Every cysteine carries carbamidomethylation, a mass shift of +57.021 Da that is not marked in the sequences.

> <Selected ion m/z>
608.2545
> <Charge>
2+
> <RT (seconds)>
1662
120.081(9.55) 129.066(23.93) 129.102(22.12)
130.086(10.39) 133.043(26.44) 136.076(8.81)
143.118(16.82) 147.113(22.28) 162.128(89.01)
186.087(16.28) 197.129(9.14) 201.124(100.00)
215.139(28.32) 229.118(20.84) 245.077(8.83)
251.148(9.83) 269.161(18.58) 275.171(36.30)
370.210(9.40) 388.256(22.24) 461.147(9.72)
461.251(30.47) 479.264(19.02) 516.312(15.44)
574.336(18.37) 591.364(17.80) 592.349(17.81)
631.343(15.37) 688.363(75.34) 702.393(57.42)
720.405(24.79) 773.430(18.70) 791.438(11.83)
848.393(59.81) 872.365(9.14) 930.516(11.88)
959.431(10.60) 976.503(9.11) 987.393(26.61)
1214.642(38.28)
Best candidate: DLDEEEDTHL (prob. 80%)
Fragment annotation:
201.124 → a2
229.118 → b2
269.161 → y2
370.210 → y3
872.365 → y7
987.393 → y8

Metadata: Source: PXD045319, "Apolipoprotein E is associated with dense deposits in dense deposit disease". Sample organism: Homo sapiens. Sample details: material: laser-microdissected glomeruli (FFPE kidney biopsy). The digest was prepared with trypsin.